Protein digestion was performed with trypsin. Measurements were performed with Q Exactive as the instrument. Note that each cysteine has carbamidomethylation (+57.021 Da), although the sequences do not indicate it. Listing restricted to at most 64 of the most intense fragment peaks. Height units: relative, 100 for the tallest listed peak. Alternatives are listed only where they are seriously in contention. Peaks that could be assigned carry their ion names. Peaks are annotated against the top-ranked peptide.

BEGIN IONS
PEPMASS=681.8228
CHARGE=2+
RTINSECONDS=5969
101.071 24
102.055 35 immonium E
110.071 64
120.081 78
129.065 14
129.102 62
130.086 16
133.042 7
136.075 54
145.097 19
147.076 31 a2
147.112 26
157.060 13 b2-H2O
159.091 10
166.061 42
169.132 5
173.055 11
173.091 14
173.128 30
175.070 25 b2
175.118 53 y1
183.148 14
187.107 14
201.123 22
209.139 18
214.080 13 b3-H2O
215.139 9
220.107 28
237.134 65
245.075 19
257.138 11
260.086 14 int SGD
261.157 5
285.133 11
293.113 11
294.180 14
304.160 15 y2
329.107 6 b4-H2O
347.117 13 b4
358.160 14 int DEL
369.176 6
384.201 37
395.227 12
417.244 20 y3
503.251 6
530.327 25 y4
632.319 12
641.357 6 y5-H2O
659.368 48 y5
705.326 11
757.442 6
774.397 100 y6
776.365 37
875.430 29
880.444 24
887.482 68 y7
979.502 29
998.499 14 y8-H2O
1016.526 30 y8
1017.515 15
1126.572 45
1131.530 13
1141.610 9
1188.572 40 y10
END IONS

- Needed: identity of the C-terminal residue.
  R, that is, arginine.

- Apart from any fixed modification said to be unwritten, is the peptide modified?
  None.

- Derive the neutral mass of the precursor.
  From (m/z − 1.00728) × 2 we get 1361.631 Da.

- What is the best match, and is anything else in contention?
  SSGDELDELIER, probability 99%

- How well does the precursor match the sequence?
  Taking 681.8228 as the calculated m/z, the error equals 0.0 ppm.

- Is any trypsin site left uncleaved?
  None.

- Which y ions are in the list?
  y1, y2, y3, y4, y5, y6, y7, y8 and y10.

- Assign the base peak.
  m/z 774.397 is identified as y6, representing the last 6 residues (DELIER), charge 1+.